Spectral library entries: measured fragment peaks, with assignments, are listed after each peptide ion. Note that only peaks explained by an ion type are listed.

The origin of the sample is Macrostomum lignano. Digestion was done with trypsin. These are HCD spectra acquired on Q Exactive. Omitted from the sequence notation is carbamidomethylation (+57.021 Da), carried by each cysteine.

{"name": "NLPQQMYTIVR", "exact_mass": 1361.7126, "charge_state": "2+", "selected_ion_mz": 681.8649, "mz": [101.072,104.054,136.076,175.119,200.140,228.135,354.177,568.300,651.386,782.425,910.483,1135.595], "i": [121,132,494,436,1000,142,175,175,136,171,322,295], "label": ["Q immonium","M immonium","Y immonium","y1","a2","b2","internal-PQQ","y9²⁺","y5","y6","y7","y9"]}
Chance of being right: 0.99

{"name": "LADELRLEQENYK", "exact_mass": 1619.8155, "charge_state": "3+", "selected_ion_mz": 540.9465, "mz": [102.056,129.103,130.086,136.076,147.113,157.134,185.129,245.077,310.176,424.220,596.820,652.339,661.341,710.344,718.856,754.374], "i": [92,668,392,1000,627,993,371,132,412,192,297,90,313,126,889,931], "label": ["E immonium","y1-H2O","y1-NH3","Y immonium","y1","a2","b2","internal-DE","y2","y3","y9²⁺","y10-H2O²⁺","y10²⁺","y11-NH3²⁺","y11²⁺","y12²⁺"]}
Chance of being right: 0.99

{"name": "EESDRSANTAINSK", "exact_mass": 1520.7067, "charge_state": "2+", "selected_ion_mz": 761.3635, "mz": [129.102,130.086,147.113,216.134,234.145,331.161,348.188,461.272,486.704,495.710,522.224,531.289,532.310,632.319,696.840,752.356,752.853,889.366,990.413,1033.456,1043.442,1061.450,1146.539,1174.534,1288.573], "i": [615,264,508,298,903,408,1000,300,265,151,148,198,111,181,131,573,664,171,139,167,116,702,409,552,251], "label": ["y1-H2O","y1-NH3","y1","y2-H2O","y2","y3-NH3","y3","y4","b9-H2O²⁺","b9²⁺","b10-H2O²⁺","y10²⁺","y5","y12²⁺","y13²⁺","precursor-H2O²⁺","precursor-NH3²⁺","b8","b9","a10","b10-H2O","b10","a11","b11","b12"]}
Chance of being right: 0.99

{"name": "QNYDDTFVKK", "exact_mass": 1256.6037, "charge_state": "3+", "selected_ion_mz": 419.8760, "mz": [101.072,120.081,129.102,130.086,136.076,147.113,221.129,225.098,226.083,228.171,249.123,257.197,275.208,279.098,311.700,369.213,374.276,388.162,426.727,503.189,521.345,618.216,622.393,737.420,852.447], "i": [112,795,1000,214,957,321,148,168,133,171,87,100,376,64,102,78,277,99,81,169,245,199,104,90,95], "label": ["a1","F immonium","y1-H2O","y1-NH3","Y immonium","y1","internal-TF-CO","b2-H2O","b2-NH3","internal-VK","internal-TF","y2-H2O","y2","internal-YD","y5²⁺","y6²⁺","y3","b3-H2O","y7²⁺","b4-H2O","y4","b5-H2O","y5","y6","y7"]}
Chance of being right: 0.99

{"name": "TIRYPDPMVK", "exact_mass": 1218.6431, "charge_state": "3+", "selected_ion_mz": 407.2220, "mz": [129.103,130.087,136.076,147.113,187.144,197.129,215.139,237.641,246.181,328.169,371.240,474.275,532.252,534.304], "i": [903,647,605,1000,762,174,135,170,367,186,245,417,440,136], "label": ["y1-H2O","y1-NH3","Y immonium","y1","a2","b2-H2O","b2","y4²⁺","y2","internal-PMV","b3","y4","internal-RYPD","b4"]}
Chance of being right: 0.99